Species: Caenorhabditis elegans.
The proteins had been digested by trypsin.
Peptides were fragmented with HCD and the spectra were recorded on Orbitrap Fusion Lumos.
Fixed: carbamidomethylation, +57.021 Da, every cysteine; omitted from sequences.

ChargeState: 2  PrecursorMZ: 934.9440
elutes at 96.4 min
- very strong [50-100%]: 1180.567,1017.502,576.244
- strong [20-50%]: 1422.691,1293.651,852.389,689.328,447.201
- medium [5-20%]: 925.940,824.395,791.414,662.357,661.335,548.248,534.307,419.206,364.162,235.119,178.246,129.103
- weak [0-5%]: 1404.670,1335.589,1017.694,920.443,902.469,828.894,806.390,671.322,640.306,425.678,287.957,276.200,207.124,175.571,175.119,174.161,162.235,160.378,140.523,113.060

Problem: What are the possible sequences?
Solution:
1. [Gln->pyro-Glu]-QTPHELYPEEQPYVR (prob. 99%)

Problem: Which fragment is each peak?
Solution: 175.119 y1, 207.124 internal-PH-CO, 235.119 internal-PH, 364.162 internal-PHE, 419.206 a4, 447.201 b4, 534.307 y4, 548.248 a5, 576.244 b5, 661.335 a6, 662.357 y5, 671.322 b6-H2O, 689.328 b6, 791.414 y6, 824.395 a7, 852.389 b7, 920.443 y7, 925.940 precursor-H2O 2+, 1017.502 y8, 1180.567 y9, 1293.651 y10, 1335.589 b11, 1404.670 y11-H2O, 1422.691 y11

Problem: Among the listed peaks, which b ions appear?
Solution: b4, b5, b6, b7 and b11.

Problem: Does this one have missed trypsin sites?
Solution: No.

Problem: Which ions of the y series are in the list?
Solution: y1, y4, y5, y6, y7, y8, y9, y10 and y11.

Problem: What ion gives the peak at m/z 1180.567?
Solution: You are looking at y9 at m/z 1180.567, which corresponds to the last 9 residues (YPEEQPYVR), charge 1+.